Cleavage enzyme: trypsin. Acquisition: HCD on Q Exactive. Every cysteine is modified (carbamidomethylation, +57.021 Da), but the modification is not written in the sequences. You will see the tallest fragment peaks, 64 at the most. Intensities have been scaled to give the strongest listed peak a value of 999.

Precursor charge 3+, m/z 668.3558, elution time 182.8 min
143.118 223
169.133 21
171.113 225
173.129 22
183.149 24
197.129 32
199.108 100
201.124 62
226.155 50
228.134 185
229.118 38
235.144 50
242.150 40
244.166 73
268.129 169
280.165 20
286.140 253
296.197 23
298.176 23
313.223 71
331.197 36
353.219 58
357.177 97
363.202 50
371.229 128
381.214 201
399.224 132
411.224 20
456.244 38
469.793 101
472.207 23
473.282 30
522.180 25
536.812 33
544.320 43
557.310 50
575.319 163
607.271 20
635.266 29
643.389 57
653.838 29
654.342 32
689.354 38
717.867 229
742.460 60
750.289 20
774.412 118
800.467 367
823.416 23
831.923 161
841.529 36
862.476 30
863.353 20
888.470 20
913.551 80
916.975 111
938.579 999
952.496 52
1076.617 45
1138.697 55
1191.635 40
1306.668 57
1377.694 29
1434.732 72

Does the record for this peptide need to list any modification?
Nope.

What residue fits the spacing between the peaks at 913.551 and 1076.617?
The separation is 163.066, consistent with tyrosine (Y) at residue mass 163.063.

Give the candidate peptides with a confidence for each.
VAGLDLGADDYLPKPFSPK
Confidence: very strong, 99%

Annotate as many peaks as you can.
y2 244.166
y3 331.197
y5 575.319
y7 800.467
y8 913.551
y9 1076.617
y10 1191.635
y11 1306.668
y11++ 653.838
y12 1377.694
y12++ 689.354
y13 1434.732
y13++ 717.867
y14++ 774.412
y15++ 831.923
y16++ 888.470
y17++ 916.975
y18++ 952.496
b2 171.113
b3 228.134
b5 456.244
y2-H2O 226.155
y5-H2O 557.310
y15-NH3++ 823.416
a2 143.118
int LD-CO 201.124
int LD 229.118
int AGL 242.150
int AGLD 357.177
y11++ M+1 654.342
Likely interfering peptide: TPSIPVVVAGALGR (2+, m/z 668.90): b2 199.108, b3 286.140, b4 399.224, y5 473.282, y6 544.320, y7 643.389, y8 742.460, y9 841.529, y10 938.579, y12 1138.697